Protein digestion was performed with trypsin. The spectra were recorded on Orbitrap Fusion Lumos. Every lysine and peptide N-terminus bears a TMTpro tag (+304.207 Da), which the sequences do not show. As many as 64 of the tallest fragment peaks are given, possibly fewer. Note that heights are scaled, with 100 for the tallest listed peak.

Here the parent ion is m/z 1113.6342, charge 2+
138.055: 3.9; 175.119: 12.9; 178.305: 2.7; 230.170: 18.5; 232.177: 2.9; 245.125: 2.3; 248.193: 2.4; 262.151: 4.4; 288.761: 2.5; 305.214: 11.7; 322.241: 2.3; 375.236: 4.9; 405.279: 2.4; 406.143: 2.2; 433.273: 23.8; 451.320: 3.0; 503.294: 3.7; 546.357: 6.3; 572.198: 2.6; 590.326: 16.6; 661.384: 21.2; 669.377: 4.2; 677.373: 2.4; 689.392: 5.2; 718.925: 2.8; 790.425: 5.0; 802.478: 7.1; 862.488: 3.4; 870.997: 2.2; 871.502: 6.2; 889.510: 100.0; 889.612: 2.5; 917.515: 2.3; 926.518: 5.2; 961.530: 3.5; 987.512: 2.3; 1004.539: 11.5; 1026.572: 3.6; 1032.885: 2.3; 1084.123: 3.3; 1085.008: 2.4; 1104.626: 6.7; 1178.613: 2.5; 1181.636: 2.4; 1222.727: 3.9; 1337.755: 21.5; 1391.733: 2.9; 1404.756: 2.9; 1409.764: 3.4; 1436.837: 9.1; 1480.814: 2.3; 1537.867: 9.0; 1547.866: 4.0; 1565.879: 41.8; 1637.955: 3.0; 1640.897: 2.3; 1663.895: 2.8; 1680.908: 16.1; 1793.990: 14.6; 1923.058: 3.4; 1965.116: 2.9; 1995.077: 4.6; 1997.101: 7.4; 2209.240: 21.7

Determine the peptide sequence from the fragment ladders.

Converting the precursor at m/z 1113.6342 (2+) to neutral mass gives 2225.254 Da.

y series, reading in from the C-terminus, initial value water plus a proton (19.018):
y1 175.119: +156.101 = R
y2 262.151: +87.032 = S
y3 375.236: +113.085 = L/I
y4 503.294: +128.058 = Q
y5 590.326: +87.032 = S
y6 689.392: +99.066 = V
y7 802.478: +113.086 = L/I
y8 889.510: +87.032 = S
y9 1004.539: +115.029 = D
y10 1436.837: +432.298 = K(+304.21)
y11 1565.879: +129.042 = E
y12 1680.908: +115.029 = D
y13 1793.990: +113.082 = L/I
Remainder from the last y ion to MH+: 432.27 = Q with the terminal +304.21

b ions read from the N-terminal end; the starting point is a proton (1.007):
b1 433.273: +432.266 = Q with the terminal +304.21
b2 546.357: +113.084 = L/I
b3 661.384: +115.027 = D
b4 790.425: +129.041 = E
b5 1222.727: +432.302 = K(+304.21)
b6 1337.755: +115.028 = D
b8 1537.867: +200.112 = a mass that would fit L/I + S, or T + V
b? 1965.116: +427.249 = a gap that this step does not resolve
Gap from the last b ion to MH+ - H2O: 243.13 = a mass that would fit R + S

matched_peptide = QLDEKDSLVSQLSR; calculated_mass = 2225.251 Da. The steps do not tell L from I, so the letters chosen there are not shown by the ladders.

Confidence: near certain, 99%
Peak assignments: 889.510 (y8); 1565.879 (y11); 433.273 (b1); 1337.755 (b6); 661.384 (b3); 590.326 (y5); 1680.908 (y12); 1793.990 (y13); 175.119 (y1); 305.214 (intact tag); 1004.539 (y9); 1436.837 (y10); 1537.867 (b8); 802.478 (y7); 1104.626 (precursor-H2O 2+); 546.357 (b2); 871.502 (y8-H2O); 926.518 (b11 2+); 689.392 (y6); 790.425 (b4); 375.236 (y3); 262.151 (y2); 1547.866 (y11-H2O); 1222.727 (b5); 503.294 (y4); 1026.572 (b13 2+); 862.488 (b10 2+); 1965.116 (b12); 1663.895 (y12-NH3); 718.925 (y10 2+); 405.279 (a1); 987.512 (y9-NH3); 917.515 (b11-H2O 2+); 245.125 (y2-NH3)